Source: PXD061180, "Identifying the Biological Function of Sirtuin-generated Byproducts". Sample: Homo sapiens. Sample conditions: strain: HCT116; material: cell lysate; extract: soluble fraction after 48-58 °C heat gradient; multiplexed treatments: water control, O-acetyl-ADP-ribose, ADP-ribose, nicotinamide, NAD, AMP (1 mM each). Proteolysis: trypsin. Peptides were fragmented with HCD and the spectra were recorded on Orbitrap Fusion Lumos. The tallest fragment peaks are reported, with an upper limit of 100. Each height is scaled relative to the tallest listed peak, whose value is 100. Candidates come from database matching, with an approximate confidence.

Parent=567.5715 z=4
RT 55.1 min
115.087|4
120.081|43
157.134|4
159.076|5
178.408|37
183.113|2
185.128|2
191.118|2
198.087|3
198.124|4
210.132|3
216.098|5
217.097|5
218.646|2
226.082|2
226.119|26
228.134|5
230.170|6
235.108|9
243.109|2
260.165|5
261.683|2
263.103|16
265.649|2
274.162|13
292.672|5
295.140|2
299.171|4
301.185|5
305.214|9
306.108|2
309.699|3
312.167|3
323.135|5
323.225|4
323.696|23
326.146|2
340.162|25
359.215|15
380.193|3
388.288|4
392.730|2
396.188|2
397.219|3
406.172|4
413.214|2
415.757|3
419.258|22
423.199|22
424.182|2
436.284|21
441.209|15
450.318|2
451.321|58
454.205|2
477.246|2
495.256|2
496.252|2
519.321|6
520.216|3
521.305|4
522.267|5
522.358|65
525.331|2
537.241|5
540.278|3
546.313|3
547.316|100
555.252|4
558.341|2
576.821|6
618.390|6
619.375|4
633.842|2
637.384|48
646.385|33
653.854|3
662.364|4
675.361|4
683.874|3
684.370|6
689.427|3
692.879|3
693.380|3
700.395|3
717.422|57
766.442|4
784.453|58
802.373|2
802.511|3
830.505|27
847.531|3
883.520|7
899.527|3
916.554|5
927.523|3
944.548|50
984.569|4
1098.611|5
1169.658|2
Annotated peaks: 451.321 (y1 +K(+304.21)); 522.358 (y2 +A); 261.683 (y2++); 637.384 (y3 +D); 784.453 (y4 +F); 392.730 (y4++); 883.520 (y5 +V); 984.569 (y6 +T); 1098.611 (y7 +N); 662.364 (y9++ +PQ); 419.258 (b1 +(+304.21)-N); 547.316 (b2 +Q); 646.385 (b3 +V); 717.422 (b4 +A); 830.505 (b5 +L); 944.548 (b6 +N); 1169.658 (b8 +PQ); 619.375 (y3-H2O); 766.442 (y4-H2O); 653.854 (y9-NH3++); 700.395 (b4-NH3); 927.523 (b6-NH3); 519.321 (a2); 618.390 (a3); 689.427 (a4); 802.511 (a5); 916.554 (a6); 157.134 (int(AL-CO)); 185.128 (int(AL)); 198.087 (int(NT-H2O)); 198.124 (int(PQ-CO)); 216.098 (int(NT)); 226.119 (int(PQ)); 228.134 (int(QV)); 235.108 (int(FD-CO)); 243.109 (int(QN)); 263.103 (int(FD)); 299.171 (int(QVA)); 340.162 (int(NPQ)); 441.209 (int(PQNT)); 454.205 (int(NPQN)); 540.278 (int(PQNTV)); 120.081 (Imm-F); 305.214 (intact tag)
Sequences that fit:
  (+304.21)-NQVALNPQNTVFDAK(+304.21) (prob. 99%)
Modifications: a TMTpro tag on the N-terminus and a TMTpro tag on K15
Molecular formula: C88[13C]14H165N23[15N]4O30
Theoretical neutral mass: 2266.2567 Da
Precursor error: +0.1 ppm
Matched intensity: 72%
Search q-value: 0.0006
Protein match: Heat shock 70 kDa protein 1A (HSPA1A, P0DMV8)
Position in protein: 57-71
Measured neutral mass: 2266.257 Da
Order taken from the database: P7-Q8